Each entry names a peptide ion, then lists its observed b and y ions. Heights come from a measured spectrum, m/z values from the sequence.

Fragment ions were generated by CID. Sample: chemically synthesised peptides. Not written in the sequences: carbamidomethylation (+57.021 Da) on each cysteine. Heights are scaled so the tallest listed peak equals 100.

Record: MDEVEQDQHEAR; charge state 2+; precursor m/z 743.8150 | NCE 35
246.1561 19 y2
247.0747 13 b2
375.1987 18 y3
376.1173 36 b3
378.1752 1 y6++
442.2045 4 y7++
475.1857 13 b4
506.7258 10 y8++
512.2576 38 y4
556.2599 29 y9++
556.7193 29 b9++
604.2283 10 b5
620.7812 69 y10++
621.2406 69 b10++
640.3162 49 y5
656.7592 1 b11++
678.2947 25 y11++
732.2869 4 b6
755.3431 46 y6
847.3138 11 b7
883.4017 70 y7
975.3724 4 b8
1012.4443 100 y8
1111.5127 17 y9
1112.4313 22 b9
1240.5553 5 y10
1241.4739 25 b10
1312.5110 11 b11
1355.5822 3 y11

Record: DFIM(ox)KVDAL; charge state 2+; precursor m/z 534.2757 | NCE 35
203.1390 12 y2
263.1026 24 b2
273.1683 5 y5++
318.1660 10 y3
326.1622 1 b5++
346.6860 4 y6++
376.1867 16 b3
403.2280 75 y7++
417.2344 9 y4
433.2098 11 b7++
468.7284 90 b8++
476.7622 100 y8++
523.2221 21 b4
545.3293 28 y5
651.3171 8 b5
692.3647 75 y6
750.3855 31 b6
805.4488 49 y7
865.4124 37 b7
936.4495 56 b8
952.5172 4 y8

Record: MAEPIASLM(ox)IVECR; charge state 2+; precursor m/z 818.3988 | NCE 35
332.1275 7 b3
335.1496 9 y2
429.1802 2 b4
464.1922 30 y3
512.2517 2 y8++
542.2643 9 b5
563.2606 16 y4
604.3123 2 y10++
613.3014 23 b6
652.8387 100 y11++
676.3447 11 y5
700.3334 10 b7
717.3600 14 y12++
813.4175 1 b8
823.3801 4 y6
936.4641 12 y7
960.4529 9 b9
1023.4962 40 y8
1073.5370 11 b10
1094.5333 30 y9
1172.6053 20 b11
1207.6173 2 y10
1301.6479 6 b12
1304.6702 25 y11
1433.7126 2 y12
1461.6786 4 b13
1504.7498 1 y13

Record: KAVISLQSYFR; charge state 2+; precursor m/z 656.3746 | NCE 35
200.1394 3 b2
299.2078 8 b3
322.1874 4 y2
412.2918 18 b4
414.2529 1 b8++
450.7323 1 y7++
485.2507 7 y3
499.3239 8 b5
507.2744 3 y8++
569.3188 1 b10++
572.2827 18 y4
592.3271 2 y10++
612.4079 12 b6
700.3413 30 y5
740.4665 7 b7
813.4254 27 y6
827.4985 3 b8
900.4574 100 y7
990.5618 6 b9
1013.5414 57 y8
1112.6099 40 y9
1137.6302 3 b10
1183.6470 43 y10

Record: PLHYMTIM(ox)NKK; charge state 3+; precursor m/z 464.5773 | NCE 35
138.1075 1 y2++
147.1128 2 y1
174.6051 1 b3++
195.1290 1 y3++
211.1441 8 b2
256.1368 1 b4++
268.6467 1 y4++
275.2078 1 y2
321.6570 3 b5++
325.1887 4 y5++
348.2030 6 b3
372.1809 5 b6++
375.7126 4 y6++
389.2507 4 y3
428.7229 3 b7++
441.2328 4 y7++
502.2406 2 b8++
511.2664 5 b4
522.7645 18 y8++
536.2861 14 y4
559.2621 9 b9++
591.2939 100 y9++
623.3096 4 b10++
642.3068 3 b5
647.8359 20 y10++
649.3702 10 y5
743.3545 6 b6
750.4178 9 y6
856.4386 1 b7
881.4583 3 y7
1003.4740 1 b8
1044.5216 1 y8
1117.5168 1 b9